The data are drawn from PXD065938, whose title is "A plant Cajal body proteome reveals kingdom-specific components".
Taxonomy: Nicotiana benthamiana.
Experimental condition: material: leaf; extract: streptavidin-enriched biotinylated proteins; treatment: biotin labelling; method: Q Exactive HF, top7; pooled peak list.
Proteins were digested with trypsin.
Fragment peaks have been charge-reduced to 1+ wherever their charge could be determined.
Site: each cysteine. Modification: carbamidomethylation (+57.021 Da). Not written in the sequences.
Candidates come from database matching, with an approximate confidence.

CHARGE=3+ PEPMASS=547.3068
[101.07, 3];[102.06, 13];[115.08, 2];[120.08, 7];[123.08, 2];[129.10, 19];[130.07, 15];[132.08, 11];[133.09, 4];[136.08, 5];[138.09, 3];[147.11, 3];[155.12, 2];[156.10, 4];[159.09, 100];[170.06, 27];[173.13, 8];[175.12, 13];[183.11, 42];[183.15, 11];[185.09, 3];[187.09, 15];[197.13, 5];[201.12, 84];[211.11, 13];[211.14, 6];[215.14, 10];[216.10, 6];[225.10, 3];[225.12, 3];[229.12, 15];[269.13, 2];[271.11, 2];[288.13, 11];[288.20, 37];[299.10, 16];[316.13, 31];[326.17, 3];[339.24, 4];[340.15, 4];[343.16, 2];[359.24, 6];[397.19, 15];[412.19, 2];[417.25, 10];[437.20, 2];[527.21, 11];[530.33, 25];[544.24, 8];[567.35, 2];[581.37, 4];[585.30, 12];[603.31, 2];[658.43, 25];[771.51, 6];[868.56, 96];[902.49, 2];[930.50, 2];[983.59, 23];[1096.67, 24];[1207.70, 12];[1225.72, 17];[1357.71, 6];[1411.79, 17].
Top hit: EVWEIDPLKLEIR, secure
Error: +0.3 ppm; Intensity explained: 69%; Backbone bonds with an ion: 11 of 12; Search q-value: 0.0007; Neutral mass: 1638.899 Da
Peak assignments:
  175.12 y1
  288.20 y2
  417.25 y3
  530.33 y4
  658.43 y5
  771.51 y6
  868.56 y7
  983.59 y8
  1096.67 y9
  1225.72 y10
  1411.79 y11
  229.12 b2
  544.24 b4
  1207.70 y10-H2O
  211.11 b2-H2O
  397.19 b3-H2O
  102.06 a1
  201.12 a2
  183.15 int(PL-CO)
  211.14 int(PL)
  288.13 int(WE-CO)
  316.13 int(WE)
  326.17 int(IDP)
  339.24 int(PLK)
  581.37 int(PLKLE)
  159.09 W immonium